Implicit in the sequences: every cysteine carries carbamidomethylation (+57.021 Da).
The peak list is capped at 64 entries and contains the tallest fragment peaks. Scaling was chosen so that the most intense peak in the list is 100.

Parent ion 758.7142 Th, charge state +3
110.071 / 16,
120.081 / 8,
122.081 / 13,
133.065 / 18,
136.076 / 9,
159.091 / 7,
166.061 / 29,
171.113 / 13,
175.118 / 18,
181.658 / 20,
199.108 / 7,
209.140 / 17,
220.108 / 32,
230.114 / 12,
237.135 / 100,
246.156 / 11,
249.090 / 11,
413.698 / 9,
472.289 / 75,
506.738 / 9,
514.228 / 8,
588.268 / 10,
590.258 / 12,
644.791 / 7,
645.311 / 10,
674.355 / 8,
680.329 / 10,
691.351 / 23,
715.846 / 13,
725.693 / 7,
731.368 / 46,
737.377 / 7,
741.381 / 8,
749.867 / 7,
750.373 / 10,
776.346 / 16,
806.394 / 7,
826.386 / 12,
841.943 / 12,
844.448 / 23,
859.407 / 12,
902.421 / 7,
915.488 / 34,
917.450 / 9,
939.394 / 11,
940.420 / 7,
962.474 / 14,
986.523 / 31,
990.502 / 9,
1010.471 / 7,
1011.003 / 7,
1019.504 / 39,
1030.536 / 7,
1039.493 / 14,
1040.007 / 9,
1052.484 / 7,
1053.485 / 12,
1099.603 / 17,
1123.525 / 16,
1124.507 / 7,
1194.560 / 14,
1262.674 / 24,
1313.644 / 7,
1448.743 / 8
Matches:
* VHPEEPHWYLAAIGSDPTVR (confidence 0.99)
Monoisotopic mass: 2273.1229 Da
Intensity explained: 59%
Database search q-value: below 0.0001
Measured neutral mass: 2273.121 Da
Fragment annotation: 175.118 is y1 | 472.289 is y4 | 674.355 is y6 | 731.368 is y7 | 844.448 is y8 | 915.488 is y9 | 986.523 is y10 | 1099.603 is y11 | 1262.674 is y12 | 1448.743 is y13 | 841.943 is y15²⁺ | 1019.504 is y18²⁺ | 725.693 is y19³⁺ | 237.135 is b2 | 826.386 is b7 | 413.698 is b7²⁺ | 506.738 is b8²⁺ | 588.268 is b9²⁺ | 680.329 is b11²⁺ | 715.846 is b12²⁺ | 962.474 is y17-NH3²⁺ | 1011.003 is y18-NH3²⁺ | 209.140 is a2 | 171.113 is int(IG) | 199.108 is int(PT) | 590.258 is int(PEEPH) | 110.071 is imm(H) | 136.076 is imm(Y) | 159.091 is imm(W)

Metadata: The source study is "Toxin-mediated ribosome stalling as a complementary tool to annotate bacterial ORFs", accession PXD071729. The sample was obtained from Mycobacterium tuberculosis H37Rv. The digestion used trypsin. Instrument of acquisition: Orbitrap Eclipse.